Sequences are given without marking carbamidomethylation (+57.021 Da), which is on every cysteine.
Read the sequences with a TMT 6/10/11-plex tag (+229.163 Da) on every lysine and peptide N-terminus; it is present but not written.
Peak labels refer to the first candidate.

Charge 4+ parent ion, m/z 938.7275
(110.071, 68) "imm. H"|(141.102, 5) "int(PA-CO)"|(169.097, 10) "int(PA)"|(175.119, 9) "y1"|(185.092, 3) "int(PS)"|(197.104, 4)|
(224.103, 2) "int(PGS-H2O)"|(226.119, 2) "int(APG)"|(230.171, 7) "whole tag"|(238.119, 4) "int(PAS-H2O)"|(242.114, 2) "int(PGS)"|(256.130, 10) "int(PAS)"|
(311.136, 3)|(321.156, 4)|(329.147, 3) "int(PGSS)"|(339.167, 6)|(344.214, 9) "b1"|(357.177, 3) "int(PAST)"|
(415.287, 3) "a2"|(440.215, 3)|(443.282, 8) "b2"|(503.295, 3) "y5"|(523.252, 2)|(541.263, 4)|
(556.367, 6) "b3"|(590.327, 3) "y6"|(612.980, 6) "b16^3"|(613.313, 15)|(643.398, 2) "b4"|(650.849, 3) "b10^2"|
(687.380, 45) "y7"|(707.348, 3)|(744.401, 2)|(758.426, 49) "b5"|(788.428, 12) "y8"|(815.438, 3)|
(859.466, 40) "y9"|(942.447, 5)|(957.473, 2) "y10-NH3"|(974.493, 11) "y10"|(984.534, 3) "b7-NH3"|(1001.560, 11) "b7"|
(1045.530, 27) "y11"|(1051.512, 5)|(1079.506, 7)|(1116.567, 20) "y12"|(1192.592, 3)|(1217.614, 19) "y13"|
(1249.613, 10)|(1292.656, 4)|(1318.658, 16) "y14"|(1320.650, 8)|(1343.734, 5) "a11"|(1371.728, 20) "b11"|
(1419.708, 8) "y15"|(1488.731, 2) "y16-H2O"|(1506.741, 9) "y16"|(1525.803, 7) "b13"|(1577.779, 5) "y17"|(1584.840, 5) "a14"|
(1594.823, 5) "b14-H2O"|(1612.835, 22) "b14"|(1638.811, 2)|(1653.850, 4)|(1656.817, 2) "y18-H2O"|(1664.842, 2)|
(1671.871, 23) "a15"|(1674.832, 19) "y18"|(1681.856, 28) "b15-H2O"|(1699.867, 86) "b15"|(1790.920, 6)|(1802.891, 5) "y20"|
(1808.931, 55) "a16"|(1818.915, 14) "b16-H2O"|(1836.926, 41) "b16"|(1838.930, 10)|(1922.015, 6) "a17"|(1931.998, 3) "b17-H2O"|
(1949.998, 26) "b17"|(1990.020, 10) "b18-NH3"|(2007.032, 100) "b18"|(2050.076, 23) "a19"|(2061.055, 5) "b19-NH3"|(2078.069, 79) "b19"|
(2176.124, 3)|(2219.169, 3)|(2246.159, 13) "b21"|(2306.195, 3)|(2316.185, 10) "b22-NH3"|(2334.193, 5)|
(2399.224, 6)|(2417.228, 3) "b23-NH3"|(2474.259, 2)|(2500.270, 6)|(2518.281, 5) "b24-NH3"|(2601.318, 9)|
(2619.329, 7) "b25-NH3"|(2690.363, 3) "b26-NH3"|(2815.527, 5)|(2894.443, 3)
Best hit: NVLSDSRPAMAPGSSHLGAPASTTTAADATPSGSLAR (near certain)
Mods: only the fixed ones
Molecular formula: C153[13C]4H260N47[15N]O56S
Monoisotopic mass: 3750.8798 Da
Error: +0.3 ppm
Backbone bonds with an ion: 29 of 36
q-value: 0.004
Measured neutral mass: 3750.881 Da

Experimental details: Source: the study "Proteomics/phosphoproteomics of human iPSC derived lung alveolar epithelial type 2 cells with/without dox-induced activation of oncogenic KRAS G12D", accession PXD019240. The sample is from Homo sapiens. Enzymatic digestion was performed using trypsin. Analysis was carried out on Q Exactive HF-X. Charge deconvolution was applied to those fragments whose charge was readable.